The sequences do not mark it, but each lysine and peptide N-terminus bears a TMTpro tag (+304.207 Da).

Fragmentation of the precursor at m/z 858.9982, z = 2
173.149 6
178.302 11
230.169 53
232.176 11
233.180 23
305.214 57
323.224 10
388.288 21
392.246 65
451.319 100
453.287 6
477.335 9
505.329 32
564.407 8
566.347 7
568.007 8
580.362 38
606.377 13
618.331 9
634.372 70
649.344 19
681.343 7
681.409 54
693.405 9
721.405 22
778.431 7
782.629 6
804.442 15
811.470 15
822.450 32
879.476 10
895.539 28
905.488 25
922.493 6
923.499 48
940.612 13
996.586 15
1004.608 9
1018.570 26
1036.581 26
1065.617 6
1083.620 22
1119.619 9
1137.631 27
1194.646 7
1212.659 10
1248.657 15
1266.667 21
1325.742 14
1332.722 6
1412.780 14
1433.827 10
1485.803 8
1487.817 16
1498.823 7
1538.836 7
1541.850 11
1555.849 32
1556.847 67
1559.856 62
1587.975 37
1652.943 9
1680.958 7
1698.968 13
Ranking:
* SLESTTLTEK | firm, 99%
Modifications: only the fixed ones
Chemical formula: C62[13C]14H131N13[15N]4O26
Precursor mass error: +0.9 ppm
Cleavages seen: 9 of 9
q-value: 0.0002
Matched peaks: y1 = 451.32, b3 = 634.37, b1 = 392.25, intact tag = 305.21, y3 = 681.41, b6 = 923.50, y2 = 580.36, b2 = 505.33, b5 = 822.45, y5 = 895.54, b8 = 1137.63, b7 = 1036.58, b7-18 = 1018.57, b6-18 = 905.49, y7 = 1083.62, b4 = 721.41, b9 = 1266.67, b5-18 = 804.44, y6 = 996.59, b9-18 = 1248.66, y9 = 1325.74, a3 = 606.38, y8 = 1212.66, b8-18 = 1119.62, a4 = 693.41, a2 = 477.34, y8-18 = 1194.65, y7-18 = 1065.62

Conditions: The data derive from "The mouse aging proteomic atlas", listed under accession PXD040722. Material from Mus musculus was analysed. Recorded for this sample: strain: C57BL/6J; genotype: wild type; mixed in run: ages 6, 15, 24 and 30 months. Proteolysis was carried out with trypsin. What were the spectra measured on? Orbitrap Fusion Lumos.